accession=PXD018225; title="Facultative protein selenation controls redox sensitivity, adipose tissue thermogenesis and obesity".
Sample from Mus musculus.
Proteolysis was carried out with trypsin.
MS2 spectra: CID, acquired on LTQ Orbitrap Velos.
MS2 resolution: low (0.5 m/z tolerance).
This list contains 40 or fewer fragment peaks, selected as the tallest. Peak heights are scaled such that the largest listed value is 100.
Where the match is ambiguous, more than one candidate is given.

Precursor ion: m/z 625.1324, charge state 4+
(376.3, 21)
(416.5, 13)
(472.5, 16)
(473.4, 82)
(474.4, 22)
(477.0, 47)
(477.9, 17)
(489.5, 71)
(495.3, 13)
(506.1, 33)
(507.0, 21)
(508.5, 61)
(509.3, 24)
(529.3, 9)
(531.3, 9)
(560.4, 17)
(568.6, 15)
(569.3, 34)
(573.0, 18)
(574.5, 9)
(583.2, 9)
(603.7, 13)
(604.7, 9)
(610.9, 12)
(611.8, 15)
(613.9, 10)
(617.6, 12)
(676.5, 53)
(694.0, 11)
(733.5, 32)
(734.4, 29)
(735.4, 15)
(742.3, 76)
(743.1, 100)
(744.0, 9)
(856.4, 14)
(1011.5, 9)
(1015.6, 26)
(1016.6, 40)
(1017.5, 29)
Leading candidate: [TMT6plex]-APAPPAPLAPPAPPAPPALTPK[TMT6plex]
ID confidence: 0.90
Mods: a TMT 6/10/11-plex tag on the N-terminus and a TMT 6/10/11-plex tag on K22; Chemical formula: C114[13C]8H195N25[15N]2O28; Mass error: +5.2 ppm; Bond coverage: 5 of 21
Matched peaks: {"y1": 376.3, "y2": 473.4, "y2 iso1": 474.4, "y7²⁺": 477.0, "b9²⁺": 508.5, "y3": 574.5, "y13²⁺": 742.3, "b9": 1015.6}